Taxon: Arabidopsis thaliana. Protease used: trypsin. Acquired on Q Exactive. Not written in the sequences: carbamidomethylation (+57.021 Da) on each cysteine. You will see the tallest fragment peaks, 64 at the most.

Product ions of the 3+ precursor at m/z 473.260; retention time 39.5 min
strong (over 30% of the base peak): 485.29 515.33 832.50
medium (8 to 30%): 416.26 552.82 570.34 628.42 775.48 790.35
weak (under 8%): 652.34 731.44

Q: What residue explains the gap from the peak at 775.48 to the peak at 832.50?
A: The gap amounts to 57.02; the matching residue is glycine (G) at residue mass 57.02.

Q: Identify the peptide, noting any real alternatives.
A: DYGIHGFIVQLR
Certainty: 0.99
Runners-up: none

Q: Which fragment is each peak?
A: {"416.26": "y3", "485.29": "y8(2+)", "515.33": "y4", "570.34": "y10(2+)", "628.42": "y5", "775.48": "y6", "790.35": "b7", "832.50": "y7"}

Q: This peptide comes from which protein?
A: Peroxisomal acyl-coenzyme A oxidase 1 (ACX1, O65202), residues 198 to 209 (other genes whose proteins hold it: 4).

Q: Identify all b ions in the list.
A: b7.